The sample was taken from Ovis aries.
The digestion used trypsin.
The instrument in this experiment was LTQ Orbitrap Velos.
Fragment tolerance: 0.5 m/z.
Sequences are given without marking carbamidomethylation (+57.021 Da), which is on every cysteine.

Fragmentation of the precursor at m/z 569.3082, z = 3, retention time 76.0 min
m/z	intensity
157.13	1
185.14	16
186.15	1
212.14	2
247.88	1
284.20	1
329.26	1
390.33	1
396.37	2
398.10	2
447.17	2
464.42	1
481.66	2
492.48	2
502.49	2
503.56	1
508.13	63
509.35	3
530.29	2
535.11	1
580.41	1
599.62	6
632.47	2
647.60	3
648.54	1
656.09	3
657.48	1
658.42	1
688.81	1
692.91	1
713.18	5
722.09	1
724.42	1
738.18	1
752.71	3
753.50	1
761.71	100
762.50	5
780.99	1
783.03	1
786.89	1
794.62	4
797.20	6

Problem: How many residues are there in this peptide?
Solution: 15 residues.

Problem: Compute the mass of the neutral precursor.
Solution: Computed: 1704.903 Da. Method: (m/z − 1.00728) × 3.

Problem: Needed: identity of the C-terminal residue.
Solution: K = lysine.

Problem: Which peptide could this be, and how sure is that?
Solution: IAPNLANFAFSIYHK
Confidence in the match: high, 99%
Other contenders: n/a

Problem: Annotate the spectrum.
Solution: y3 at 447.17 | y6 at 794.62 | y10^2 at 599.62 | y11^2 at 656.09 | y12^2 at 713.18 | y13^2 at 761.71 | y13^3 at 508.13 | y14^2 at 797.20 | b2 at 185.14

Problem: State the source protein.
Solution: Alpha-1-antiproteinase (P12725), residues 48 to 62; it is shared, with other genes numbering 2.

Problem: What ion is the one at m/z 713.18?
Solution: The annotation at m/z 713.18 is y12^2, which stands for the last 12 residues (NLANFAFSIYHK), charge 2+.

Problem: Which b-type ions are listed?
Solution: b2.

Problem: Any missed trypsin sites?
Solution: No missed sites.